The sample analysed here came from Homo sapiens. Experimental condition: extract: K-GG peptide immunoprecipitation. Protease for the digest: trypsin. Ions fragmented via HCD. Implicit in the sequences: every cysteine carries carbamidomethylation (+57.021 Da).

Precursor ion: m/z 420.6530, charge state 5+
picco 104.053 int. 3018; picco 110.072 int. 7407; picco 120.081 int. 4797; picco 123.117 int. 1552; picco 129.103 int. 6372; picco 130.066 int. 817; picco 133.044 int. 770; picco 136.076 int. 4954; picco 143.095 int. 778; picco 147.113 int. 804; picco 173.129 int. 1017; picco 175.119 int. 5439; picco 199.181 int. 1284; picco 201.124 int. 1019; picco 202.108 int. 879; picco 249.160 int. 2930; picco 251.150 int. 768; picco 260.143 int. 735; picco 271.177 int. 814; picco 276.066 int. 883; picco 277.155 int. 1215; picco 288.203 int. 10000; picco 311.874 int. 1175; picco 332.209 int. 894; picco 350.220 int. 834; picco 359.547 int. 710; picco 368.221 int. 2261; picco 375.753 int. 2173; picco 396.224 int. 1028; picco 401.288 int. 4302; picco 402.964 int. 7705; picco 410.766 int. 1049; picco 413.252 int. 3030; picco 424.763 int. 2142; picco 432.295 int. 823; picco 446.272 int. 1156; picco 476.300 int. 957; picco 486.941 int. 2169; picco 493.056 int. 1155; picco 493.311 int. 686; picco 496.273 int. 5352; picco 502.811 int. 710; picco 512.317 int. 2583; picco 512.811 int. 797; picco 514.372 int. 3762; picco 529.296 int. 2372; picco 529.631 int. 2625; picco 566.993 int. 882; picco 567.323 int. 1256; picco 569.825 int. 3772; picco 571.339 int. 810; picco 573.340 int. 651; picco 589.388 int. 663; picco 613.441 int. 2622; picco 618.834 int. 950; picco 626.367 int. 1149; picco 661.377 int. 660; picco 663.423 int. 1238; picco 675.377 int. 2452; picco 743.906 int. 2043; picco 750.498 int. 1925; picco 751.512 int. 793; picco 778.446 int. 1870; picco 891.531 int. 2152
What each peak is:
175.119	y(1) +R
288.203	y(2) +I
401.288	y(3) +L
514.372	y(4) +L
613.441	y(5) +V
750.498	y(6) +H
375.753	y(6)²⁺
432.295	y(7)²⁺ +I
569.825	y(9)²⁺ +DC
626.367	y(10)²⁺ +L
571.339	y(14)³⁺
260.143	b(2) +MK
368.221	b(6)²⁺
424.763	b(7)²⁺ +L
359.547	b(9)³⁺ +LD
618.834	b(10)²⁺ +C
675.377	b(11)²⁺ +I
743.906	b(12)²⁺ +H
496.273	b(12)³⁺
529.296	b(13)³⁺ +V
566.993	b(14)³⁺ +L
271.177	y(2)-NH3
251.150	int LH
276.066	int DC
350.220	int IHV
476.300	int KPLH
104.053	immonium M
110.072	immonium H
133.044	immonium C(cam)
529.631	b(13)³⁺ isotope
567.323	b(14)³⁺ isotope
Putative IDs:
1. MKKPLHLLDCIHVLLIR (0.99)
Mods: only the fixed ones; Formula: C96H167N27O21S2; Precursor error: +0.7 ppm; Bond coverage: 13 of 16; Neutral mass: 2098.229 Da; Order not shown by the fragments: M1-K2, P4-H6